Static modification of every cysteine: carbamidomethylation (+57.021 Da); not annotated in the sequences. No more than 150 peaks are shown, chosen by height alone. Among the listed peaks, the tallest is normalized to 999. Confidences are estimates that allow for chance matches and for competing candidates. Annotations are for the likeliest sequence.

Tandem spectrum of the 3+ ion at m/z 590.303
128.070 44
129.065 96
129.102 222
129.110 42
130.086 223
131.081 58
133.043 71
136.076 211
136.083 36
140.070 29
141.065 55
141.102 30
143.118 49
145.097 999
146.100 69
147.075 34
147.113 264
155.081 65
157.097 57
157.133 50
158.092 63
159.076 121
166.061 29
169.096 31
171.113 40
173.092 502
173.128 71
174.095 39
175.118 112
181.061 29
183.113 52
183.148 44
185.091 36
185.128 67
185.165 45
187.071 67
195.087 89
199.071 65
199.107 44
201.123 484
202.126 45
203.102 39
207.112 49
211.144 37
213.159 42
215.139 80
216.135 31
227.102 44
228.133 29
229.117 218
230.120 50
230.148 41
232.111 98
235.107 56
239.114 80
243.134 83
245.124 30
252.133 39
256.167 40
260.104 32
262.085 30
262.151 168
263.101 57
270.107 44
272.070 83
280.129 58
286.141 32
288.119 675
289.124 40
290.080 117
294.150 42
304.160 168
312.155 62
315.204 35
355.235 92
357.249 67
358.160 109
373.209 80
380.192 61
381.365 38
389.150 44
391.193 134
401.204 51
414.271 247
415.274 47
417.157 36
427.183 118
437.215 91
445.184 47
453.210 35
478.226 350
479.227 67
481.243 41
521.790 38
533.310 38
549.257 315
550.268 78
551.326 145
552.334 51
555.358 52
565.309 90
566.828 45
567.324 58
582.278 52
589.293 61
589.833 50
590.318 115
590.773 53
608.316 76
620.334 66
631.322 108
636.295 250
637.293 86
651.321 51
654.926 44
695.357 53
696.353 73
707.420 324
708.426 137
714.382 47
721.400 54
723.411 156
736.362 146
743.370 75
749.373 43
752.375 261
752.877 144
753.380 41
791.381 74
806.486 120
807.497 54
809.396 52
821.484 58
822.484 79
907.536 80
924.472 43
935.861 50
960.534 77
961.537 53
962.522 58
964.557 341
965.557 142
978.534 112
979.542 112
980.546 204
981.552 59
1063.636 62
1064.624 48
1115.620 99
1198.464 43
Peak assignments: no ion series assigned
Candidates: none found

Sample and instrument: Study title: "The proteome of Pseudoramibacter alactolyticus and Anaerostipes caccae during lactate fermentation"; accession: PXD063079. The study covers Anaerostipes caccae and Pseudoramibacter alactolyticus. Experimental condition: material: cells; time: mid-exponential phase. The digesting enzyme was trypsin. MS instrument: Q Exactive | fragmentation: HCD.